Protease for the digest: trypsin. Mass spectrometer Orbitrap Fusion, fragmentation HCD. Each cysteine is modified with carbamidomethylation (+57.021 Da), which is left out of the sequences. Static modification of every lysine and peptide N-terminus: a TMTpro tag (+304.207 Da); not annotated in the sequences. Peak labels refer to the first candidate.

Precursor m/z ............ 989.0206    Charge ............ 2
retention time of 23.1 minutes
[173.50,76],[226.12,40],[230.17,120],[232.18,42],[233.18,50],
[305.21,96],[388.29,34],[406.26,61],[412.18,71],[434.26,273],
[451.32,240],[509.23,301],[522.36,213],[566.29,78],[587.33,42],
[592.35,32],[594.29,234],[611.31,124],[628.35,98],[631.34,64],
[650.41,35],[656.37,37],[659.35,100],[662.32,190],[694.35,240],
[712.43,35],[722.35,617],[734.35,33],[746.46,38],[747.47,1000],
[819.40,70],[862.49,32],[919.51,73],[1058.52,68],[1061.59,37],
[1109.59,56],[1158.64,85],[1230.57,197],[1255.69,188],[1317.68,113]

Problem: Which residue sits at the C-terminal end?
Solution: K, lysine.

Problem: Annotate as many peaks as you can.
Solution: 451.32 = y1 | 522.36 = y2 | 650.41 = y3 | 747.47 = y4 | 862.49 = y5 | 919.51 = y6 | 1061.59 = y8 | 1158.64 = y9 | 1255.69 = y10 | 628.35 = y10^2+ | 434.26 = b1 | 594.29 = b2 | 722.35 = b3 | 819.40 = b4 | 1058.52 = b7 | 1230.57 = b9 | 406.26 = a1 | 566.29 = a2 | 694.35 = a3 | 226.12 = int(QP) | 412.18 = int(DPQA) | 509.23 = int(PPAAGD) | 305.21 = intact tag

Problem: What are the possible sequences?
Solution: ECQPPAAGDPQAK 99%

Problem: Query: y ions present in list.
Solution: y1, y2, y3, y4, y5, y6, y8, y9 and y10.

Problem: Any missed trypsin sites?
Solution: The peptide contains none.

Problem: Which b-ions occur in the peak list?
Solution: b1, b2, b3, b4, b7 and b9.